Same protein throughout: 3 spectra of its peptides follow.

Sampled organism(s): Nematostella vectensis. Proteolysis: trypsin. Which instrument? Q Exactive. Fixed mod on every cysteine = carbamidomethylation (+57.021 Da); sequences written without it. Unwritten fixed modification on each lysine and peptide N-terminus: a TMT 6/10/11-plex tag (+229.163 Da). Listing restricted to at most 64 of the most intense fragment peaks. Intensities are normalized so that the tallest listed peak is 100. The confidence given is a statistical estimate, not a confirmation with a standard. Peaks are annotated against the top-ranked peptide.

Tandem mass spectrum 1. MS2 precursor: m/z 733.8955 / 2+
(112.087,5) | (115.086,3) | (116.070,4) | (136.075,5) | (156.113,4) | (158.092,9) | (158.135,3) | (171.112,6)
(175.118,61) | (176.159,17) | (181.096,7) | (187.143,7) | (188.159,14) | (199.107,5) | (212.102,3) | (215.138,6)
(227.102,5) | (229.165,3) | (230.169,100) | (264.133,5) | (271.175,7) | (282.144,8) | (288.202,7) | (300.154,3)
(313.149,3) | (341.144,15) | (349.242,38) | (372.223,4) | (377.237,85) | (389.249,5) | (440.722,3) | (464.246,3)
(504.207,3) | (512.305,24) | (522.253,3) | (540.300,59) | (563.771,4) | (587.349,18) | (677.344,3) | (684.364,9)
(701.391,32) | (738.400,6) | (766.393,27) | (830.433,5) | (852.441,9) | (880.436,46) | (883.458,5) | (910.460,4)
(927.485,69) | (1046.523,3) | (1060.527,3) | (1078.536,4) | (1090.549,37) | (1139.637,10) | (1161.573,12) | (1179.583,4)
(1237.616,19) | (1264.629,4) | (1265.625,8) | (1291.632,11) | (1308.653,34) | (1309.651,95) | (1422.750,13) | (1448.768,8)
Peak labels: 175.118 (y1) | 288.202 (y2) | 389.249 (y3) | 587.349 (y5) | 701.391 (y6) | 830.433 (y7) | 927.485 (y8) | 464.246 (y8^2) | 1090.549 (y9) | 377.237 (b1) | 540.300 (b2) | 766.393 (b4) | 880.436 (b5) | 1078.536 (b7) | 1179.583 (b8) | 158.092 (y1-NH3) | 271.175 (y2-NH3) | 372.223 (y3-NH3) | 684.364 (y6-NH3) | 910.460 (y8-NH3) | 1060.527 (b7-H2O) | 1161.573 (b8-H2O) | 349.242 (a1) | 512.305 (a2) | 738.400 (a4) | 852.441 (a5) | 171.112 (internal PT-CO) | 181.096 (internal PT-H2O) | 187.143 (internal TL-CO) | 199.107 (internal PT) | 212.102 (internal NP) | 215.138 (internal TL) | 227.102 (internal PE) | 282.144 (internal PTT-H2O) | 300.154 (internal PTT) | 313.149 (internal NPT) | 341.144 (internal PEN) | 504.207 (internal YPEN) | 112.087 (immonium R-NH3) | 136.075 (immonium Y) | 230.169 (whole tag)
Rank 1: FYPENPTTLR, 0.99

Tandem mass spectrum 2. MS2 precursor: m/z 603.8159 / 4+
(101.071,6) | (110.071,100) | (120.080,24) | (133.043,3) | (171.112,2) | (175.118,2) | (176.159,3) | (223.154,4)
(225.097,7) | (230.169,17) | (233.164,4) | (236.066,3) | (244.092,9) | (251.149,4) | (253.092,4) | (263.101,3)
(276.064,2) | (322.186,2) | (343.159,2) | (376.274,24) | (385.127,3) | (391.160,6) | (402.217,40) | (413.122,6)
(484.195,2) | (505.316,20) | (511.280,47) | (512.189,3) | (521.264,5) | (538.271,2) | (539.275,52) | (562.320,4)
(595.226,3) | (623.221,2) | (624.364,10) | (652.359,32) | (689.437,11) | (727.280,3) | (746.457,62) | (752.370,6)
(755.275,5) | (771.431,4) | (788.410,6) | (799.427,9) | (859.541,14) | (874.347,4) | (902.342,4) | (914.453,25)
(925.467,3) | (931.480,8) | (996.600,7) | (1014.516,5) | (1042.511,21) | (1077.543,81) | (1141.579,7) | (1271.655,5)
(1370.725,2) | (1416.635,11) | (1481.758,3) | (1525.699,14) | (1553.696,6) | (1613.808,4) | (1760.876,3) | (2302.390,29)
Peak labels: 376.274 (y1) | 505.316 (y2) | 689.437 (y4) | 746.457 (y5) | 859.541 (y6) | 996.600 (y7) | 1271.655 (y9) | 1370.725 (y10) | 1613.808 (y12) | 1760.876 (y13) | 402.217 (b2) | 539.275 (b3) | 652.359 (b4) | 799.427 (b5) | 914.453 (b6) | 1042.511 (b7) | 1141.579 (b8) | 1416.635 (b10) | 1553.696 (b11) | 1481.758 (y11-NH3) | 521.264 (b3-H2O) | 511.280 (a3) | 624.364 (a4) | 771.431 (a5) | 1014.516 (a7) | 1525.699 (a11) | 171.112 (internal IG) | 223.154 (internal HL-CO) | 225.097 (internal DH-CO) | 244.092 (internal DQ) | 251.149 (internal HL) | 253.092 (internal DH) | 263.101 (internal FD) | 276.064 (internal CD) | 343.159 (internal DQV) | 391.160 (internal FDQ) | 413.122 (internal CDH) | 512.189 (internal VCDH) | 101.071 (immonium Q) | 110.071 (immonium H) | 120.080 (immonium F) | 133.043 (immonium C(cam)) | 230.169 (whole tag)
Rank 1: GDHLFDQVCDHIGLAEK, 0.99

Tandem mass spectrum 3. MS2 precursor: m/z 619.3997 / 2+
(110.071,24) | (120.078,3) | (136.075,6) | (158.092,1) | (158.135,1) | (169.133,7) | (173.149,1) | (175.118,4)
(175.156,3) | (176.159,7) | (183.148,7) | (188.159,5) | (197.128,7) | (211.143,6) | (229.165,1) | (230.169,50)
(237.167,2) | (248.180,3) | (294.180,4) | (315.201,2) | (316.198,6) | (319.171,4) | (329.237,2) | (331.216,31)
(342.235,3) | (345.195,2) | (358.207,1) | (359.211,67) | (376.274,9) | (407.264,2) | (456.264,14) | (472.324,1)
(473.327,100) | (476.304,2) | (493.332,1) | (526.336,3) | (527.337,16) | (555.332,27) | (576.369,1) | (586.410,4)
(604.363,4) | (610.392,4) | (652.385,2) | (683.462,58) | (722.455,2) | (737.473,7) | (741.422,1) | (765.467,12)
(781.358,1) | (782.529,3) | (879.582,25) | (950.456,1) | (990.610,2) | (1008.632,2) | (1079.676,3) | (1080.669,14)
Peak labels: 376.274 (y1) | 473.327 (y2) | 586.410 (y3) | 683.462 (y4) | 342.235 (y4^2) | 782.529 (y5) | 879.582 (y6) | 359.211 (b1) | 456.264 (b2) | 555.332 (b3) | 652.385 (b4) | 765.467 (b5) | 331.216 (a1) | 527.337 (a3) | 737.473 (a5) | 610.392 (precursor-H2O^2) | 169.133 (internal PV-CO) | 183.148 (internal PL-CO) | 197.128 (internal PV) | 211.143 (internal PL) | 294.180 (internal PVP) | 407.264 (internal PVPL) | 230.169 (whole tag)
Rank 1: EPVPLPK, 0.99

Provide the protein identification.
FERM domain-containing protein (NEMVEDRAFT_v1g176215, A7T1E3).

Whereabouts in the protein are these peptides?
GDHLFDQVCDHIGLAEK (30-46), FYPENPTTLR (87-96), EPVPLPK (292-298).

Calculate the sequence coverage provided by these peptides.
8% of the sequence (34 out of 419 residues).